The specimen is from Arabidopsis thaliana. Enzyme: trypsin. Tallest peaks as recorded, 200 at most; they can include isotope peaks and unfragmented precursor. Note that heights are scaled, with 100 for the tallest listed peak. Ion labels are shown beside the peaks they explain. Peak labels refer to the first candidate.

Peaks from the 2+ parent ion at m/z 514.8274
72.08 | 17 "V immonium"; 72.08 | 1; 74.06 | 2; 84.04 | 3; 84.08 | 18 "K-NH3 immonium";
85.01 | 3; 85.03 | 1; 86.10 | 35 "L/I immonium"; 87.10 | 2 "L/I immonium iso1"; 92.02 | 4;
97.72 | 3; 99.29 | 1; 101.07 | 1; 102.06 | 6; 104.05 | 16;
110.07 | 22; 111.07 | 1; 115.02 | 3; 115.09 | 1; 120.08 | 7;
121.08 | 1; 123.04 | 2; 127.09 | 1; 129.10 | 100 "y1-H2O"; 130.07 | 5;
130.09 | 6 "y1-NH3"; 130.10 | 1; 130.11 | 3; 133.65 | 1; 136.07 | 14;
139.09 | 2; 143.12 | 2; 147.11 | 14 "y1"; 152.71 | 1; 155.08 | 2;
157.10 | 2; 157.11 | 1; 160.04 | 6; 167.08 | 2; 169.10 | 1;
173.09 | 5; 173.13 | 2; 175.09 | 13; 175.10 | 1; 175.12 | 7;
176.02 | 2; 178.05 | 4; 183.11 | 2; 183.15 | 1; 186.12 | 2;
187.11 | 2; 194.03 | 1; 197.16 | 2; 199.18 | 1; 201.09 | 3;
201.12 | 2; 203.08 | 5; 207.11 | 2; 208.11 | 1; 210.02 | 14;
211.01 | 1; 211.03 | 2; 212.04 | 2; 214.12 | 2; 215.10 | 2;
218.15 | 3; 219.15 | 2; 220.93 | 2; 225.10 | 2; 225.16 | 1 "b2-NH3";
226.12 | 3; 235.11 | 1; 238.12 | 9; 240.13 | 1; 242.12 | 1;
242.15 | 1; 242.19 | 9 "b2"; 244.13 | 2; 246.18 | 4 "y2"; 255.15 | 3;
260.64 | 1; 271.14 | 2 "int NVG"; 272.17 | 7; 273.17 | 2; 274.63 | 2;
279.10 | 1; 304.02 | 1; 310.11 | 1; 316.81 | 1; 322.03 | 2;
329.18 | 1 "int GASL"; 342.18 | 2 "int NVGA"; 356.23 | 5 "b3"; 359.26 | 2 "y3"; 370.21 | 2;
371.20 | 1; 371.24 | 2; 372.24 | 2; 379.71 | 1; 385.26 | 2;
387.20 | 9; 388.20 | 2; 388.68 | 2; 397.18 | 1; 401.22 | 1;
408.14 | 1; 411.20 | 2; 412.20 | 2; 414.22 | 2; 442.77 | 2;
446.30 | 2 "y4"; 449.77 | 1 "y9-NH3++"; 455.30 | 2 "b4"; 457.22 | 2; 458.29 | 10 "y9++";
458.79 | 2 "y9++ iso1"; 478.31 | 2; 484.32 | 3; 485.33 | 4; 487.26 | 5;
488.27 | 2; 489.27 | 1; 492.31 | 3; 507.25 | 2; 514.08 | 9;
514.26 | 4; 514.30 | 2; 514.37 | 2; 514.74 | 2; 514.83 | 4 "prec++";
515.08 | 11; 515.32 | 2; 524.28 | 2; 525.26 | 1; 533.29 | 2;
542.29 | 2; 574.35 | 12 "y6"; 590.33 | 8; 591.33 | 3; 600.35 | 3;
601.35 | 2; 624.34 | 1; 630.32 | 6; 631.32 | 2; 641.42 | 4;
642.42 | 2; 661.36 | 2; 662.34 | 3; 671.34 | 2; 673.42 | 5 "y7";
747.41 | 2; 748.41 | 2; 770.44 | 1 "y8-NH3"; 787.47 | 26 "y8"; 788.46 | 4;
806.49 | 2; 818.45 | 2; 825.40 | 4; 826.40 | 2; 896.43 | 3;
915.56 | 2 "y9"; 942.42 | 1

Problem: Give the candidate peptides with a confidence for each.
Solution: IKNVGASLVK
Estimated probability: 99%

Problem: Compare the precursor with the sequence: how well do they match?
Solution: Expected m/z 514.8268; deviation +1.2 ppm.